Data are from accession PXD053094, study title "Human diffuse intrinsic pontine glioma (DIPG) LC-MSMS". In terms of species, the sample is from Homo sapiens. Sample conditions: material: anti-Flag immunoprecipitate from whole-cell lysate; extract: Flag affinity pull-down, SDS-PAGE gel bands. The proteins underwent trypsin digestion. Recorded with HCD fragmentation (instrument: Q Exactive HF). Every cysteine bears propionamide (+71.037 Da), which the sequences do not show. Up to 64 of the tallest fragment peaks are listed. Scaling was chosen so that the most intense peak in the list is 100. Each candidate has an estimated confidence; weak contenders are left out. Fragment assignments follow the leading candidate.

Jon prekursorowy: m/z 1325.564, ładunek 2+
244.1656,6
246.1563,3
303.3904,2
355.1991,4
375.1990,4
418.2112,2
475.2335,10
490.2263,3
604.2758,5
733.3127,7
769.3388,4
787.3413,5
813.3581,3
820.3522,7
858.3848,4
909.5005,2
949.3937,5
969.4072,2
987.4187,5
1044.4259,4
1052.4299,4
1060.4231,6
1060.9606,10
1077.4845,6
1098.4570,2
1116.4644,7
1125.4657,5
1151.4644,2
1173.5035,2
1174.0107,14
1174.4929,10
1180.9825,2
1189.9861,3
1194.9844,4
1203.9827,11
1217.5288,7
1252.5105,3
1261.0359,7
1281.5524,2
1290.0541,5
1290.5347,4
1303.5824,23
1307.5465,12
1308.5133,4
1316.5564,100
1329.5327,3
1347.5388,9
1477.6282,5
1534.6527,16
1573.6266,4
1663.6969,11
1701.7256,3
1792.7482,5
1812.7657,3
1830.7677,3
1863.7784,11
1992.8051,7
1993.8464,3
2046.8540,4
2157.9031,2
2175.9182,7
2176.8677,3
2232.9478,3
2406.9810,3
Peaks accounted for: y2 244.1656; y3 418.2112; y4 475.2335; y5 604.2758; y6 733.3127; y7 820.3522; y8 949.3937; y9 1077.4845; y11 1303.5824; y12 1477.6282; y13 1534.6527; y14 1663.6969; y15 1792.7482; y16 1863.7784; y17 1992.8051; y18 2+ 1060.9606; y19 2+ 1125.4657; y20 2+ 1174.0107; y21 2+ 1217.5288; y22 2+ 1261.0359; b7 787.3413; b8 858.3848; b9 987.4187; b10 1116.4644; b11 1173.5035; b12 1347.5388; b14 1573.6266; b15 1701.7256; b16 1830.7677; b18 2046.8540; b19 2175.9182; b21 2406.9810; b21 2+ 1203.9827; b22 2+ 1252.5105; b7-H2O 769.3388; b9-H2O 969.4072; b10-H2O 1098.4570; b12-H2O 1329.5327; b16-H2O 1812.7657; b19-H2O 2157.9031; b21-H2O 2+ 1194.9844; precursor-H2O 2+ 1316.5564; int. PEK 355.1991
Possible identities:
  ESSPEKEAEEGCPEKESEEGCPK, 0.99
Mods: only the fixed ones
Molecular formula: C106H168N28O47S2
Calculated mass: 2649.1058 Da
Backbone bonds with an ion: 21 of 22
Protein: 17S U2 SnRNP complex component HTATSF1 (HTATSF1, O43719)
Location: 451-473
Protein's organism: Homo sapiens
Precursor neutral mass: 2649.113 Da
Residues whose order the peaks leave open: P13-E14